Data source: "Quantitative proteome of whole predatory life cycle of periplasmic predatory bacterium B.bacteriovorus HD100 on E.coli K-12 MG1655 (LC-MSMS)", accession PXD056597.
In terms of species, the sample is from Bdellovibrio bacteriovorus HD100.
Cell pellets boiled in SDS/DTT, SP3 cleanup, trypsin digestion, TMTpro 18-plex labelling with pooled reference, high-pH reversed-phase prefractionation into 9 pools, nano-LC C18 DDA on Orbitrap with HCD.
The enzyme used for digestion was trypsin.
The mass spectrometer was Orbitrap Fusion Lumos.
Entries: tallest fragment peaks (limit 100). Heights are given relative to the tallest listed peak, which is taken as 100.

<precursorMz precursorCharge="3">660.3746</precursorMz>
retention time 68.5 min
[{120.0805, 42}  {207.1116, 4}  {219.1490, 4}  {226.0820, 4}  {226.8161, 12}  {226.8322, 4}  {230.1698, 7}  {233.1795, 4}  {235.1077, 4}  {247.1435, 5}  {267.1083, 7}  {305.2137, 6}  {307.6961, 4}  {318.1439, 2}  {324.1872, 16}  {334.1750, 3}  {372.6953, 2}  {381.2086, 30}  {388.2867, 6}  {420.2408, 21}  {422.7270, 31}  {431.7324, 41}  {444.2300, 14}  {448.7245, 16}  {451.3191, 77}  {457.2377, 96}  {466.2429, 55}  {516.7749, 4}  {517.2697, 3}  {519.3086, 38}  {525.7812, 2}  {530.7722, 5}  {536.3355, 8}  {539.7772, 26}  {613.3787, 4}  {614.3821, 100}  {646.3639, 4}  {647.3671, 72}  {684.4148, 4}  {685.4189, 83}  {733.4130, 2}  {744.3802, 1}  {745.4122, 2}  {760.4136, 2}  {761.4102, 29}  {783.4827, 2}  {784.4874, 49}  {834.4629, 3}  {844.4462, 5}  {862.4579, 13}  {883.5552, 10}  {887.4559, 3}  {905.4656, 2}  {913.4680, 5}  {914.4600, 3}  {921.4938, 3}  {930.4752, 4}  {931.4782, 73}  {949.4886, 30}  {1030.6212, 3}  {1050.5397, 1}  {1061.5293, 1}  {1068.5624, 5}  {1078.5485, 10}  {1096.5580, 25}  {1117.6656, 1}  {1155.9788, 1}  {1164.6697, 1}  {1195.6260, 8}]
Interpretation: [TMTpro]-DVQNTSFVVAYK[TMTpro] - 0.99
PTMs: a TMTpro tag on the N-terminus and a TMTpro tag on K12
Molecular formula: C78[13C]14H145N17[15N]4O26
Calculated mass: 1978.1021 Da
Matched intensity: 63%
Cleavages seen: 11 of 11
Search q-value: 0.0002
Protein: Protease (Bd1077, Q6MNZ5)
Explained peaks:
* 120.08 = immonium F
* 207.11 = internal SF-CO
* 219.15 = internal FV-CO
* 235.11 = internal SF
* 247.14 = internal FV
* 305.21 = whole tag
* 307.70 = y2 2+
* 334.18 = internal SFV
* 420.24 = b1
* 451.32 = y1
* 519.31 = b2
* 614.38 = y2
* 647.37 = b3
* 685.42 = y3
* 733.41 = a4
* 744.38 = b4-NH3
* 761.41 = b4
* 784.49 = y4
* 834.46 = a5
* 844.45 = b5-H2O
* 862.46 = b5
* 883.56 = y5
* 921.49 = a6
* 931.48 = b6-H2O
* 949.49 = b6
* 1030.62 = y6
* 1068.56 = a7
* 1078.55 = b7-H2O
* 1096.56 = b7
* 1117.67 = y7
* 1195.63 = b8